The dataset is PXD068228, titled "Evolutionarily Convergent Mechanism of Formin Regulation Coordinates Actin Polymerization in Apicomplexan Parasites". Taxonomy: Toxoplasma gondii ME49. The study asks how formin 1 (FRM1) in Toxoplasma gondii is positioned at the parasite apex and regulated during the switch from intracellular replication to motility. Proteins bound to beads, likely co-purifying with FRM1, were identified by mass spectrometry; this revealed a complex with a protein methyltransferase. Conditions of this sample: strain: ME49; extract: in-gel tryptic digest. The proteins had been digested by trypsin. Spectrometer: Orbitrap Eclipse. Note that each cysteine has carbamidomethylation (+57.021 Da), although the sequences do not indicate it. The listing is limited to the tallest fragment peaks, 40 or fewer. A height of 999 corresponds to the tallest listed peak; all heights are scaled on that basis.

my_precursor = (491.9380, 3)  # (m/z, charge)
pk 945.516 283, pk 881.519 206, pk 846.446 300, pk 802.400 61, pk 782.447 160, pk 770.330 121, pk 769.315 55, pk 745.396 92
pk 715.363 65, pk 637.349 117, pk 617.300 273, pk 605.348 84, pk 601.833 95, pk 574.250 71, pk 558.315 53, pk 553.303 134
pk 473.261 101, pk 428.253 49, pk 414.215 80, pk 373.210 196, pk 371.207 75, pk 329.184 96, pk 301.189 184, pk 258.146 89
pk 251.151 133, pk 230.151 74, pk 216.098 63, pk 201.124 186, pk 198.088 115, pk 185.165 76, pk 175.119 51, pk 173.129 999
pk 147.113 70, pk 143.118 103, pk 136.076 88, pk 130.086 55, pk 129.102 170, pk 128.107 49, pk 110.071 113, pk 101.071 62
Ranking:
#1 TVASGIVTKPM(ox)PEK: almost certain
Mods: oxidation on M11
Elemental formula: C64H112N16O21S
Bond coverage: 9 of 13
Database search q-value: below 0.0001
Source protein: Elongation factor Tu (TGME49_262380, A0A125YJ84)
Neutral mass: 1472.792 Da
Order not shown by the fragments: T1-V2, G5-I6, P10-M11, P12-E13
Identified fragments: a2 173.129; y7 846.446; y8 945.516; y5 617.300; y8-CH4SO 881.519; y3 373.210; b2 201.124; y1-H2O 129.102; y7-CH4SO 782.447; y5-CH4SO 553.303; y12++ 637.349; internal-ASG-H2O 198.088; y8++ 473.261; internal-ASGI 329.184; y11++ 601.833; y6 745.396; y2-H2O 258.146; y12-CH4SO++ 605.348; internal-TK 230.151; y1 147.113; internal-ASG 216.098; y1-NH3 130.086; y10++ 558.315